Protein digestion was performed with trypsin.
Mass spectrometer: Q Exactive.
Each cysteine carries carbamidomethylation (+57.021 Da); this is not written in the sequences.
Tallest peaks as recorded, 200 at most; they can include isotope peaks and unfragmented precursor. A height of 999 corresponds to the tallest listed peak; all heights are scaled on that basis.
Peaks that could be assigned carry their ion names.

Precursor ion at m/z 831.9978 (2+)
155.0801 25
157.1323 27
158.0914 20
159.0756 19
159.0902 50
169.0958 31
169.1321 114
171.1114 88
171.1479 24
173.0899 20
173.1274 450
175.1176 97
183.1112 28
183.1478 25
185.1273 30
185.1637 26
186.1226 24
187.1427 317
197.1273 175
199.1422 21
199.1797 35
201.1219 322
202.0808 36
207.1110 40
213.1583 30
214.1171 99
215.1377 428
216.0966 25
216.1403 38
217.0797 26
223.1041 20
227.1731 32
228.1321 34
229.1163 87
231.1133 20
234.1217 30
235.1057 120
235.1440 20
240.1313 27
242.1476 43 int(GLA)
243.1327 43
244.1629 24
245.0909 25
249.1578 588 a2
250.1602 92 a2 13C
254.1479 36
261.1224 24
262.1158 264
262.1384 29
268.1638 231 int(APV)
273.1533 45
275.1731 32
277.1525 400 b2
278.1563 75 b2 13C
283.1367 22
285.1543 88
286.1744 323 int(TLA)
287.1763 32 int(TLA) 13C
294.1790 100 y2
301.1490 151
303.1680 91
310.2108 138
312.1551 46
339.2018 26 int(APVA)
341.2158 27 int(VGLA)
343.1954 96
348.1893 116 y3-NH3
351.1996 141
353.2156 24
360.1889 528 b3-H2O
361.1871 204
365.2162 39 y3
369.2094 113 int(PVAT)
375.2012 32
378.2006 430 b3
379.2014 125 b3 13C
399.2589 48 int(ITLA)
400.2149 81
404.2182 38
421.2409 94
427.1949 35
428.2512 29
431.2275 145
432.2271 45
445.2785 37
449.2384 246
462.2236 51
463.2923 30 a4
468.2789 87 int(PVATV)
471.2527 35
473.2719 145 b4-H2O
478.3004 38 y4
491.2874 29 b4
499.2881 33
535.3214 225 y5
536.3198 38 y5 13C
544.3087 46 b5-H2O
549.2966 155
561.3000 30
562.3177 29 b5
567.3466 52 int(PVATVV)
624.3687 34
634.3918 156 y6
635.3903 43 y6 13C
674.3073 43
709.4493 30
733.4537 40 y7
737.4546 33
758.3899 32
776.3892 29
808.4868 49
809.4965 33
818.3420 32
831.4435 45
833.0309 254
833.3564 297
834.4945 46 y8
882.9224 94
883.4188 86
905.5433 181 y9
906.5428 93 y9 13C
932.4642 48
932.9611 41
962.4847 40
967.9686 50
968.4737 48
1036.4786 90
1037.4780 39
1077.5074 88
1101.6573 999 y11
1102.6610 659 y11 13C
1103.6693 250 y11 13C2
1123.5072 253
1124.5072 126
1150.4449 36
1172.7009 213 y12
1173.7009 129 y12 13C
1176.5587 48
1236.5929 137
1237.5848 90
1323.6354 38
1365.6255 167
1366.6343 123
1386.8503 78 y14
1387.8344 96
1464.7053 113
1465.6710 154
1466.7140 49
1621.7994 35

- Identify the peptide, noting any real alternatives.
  {"YITLAPVATVVGLAFK": 0.99}

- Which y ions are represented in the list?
  y2, y3, y4, y5, y6, y7, y8, y9, y11, y12 and y14.

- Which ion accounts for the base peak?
  m/z 1101.6573 is due to y11, that is, the last 11 residues (PVATVVGLAFK), charge 1+.